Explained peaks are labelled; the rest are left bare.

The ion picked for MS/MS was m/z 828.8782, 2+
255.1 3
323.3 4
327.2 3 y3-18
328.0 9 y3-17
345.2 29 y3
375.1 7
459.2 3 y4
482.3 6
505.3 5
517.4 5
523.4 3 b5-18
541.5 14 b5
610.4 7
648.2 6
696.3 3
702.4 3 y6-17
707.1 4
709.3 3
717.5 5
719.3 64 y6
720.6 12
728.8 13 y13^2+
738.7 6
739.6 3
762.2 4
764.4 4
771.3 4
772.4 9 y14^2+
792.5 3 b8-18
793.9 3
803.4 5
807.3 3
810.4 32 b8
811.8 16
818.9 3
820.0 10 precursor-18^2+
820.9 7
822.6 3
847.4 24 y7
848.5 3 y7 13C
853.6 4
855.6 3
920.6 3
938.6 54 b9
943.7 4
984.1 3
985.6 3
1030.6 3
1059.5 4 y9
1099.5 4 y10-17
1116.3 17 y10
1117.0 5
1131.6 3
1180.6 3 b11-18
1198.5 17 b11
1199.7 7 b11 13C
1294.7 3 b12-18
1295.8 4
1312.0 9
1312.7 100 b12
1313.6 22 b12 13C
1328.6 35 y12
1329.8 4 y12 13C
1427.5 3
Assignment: ISKPDGPDQPYNPND
Estimated confidence: 0.99
Molecular formula: C71H105N19O27
Calculated monoisotopic mass: 1655.7427 Da
Backbone bonds with an ion: 9 of 14
Peptide ends: one end was not made by the enzyme
Residues the ladder does not order: P4-D5, P7-D8, P10-Y11, P13-D15

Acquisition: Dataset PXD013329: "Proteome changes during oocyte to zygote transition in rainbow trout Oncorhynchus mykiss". The material is from Oncorhynchus mykiss. The sample: material: egg; extract: 1% SDS lysate, in-gel trypsin digest. Protein digestion was performed with trypsin. Fragmentation by CID; spectra measured on LTQ Orbitrap Elite. Expect fragment mass errors of up to 0.5 m/z.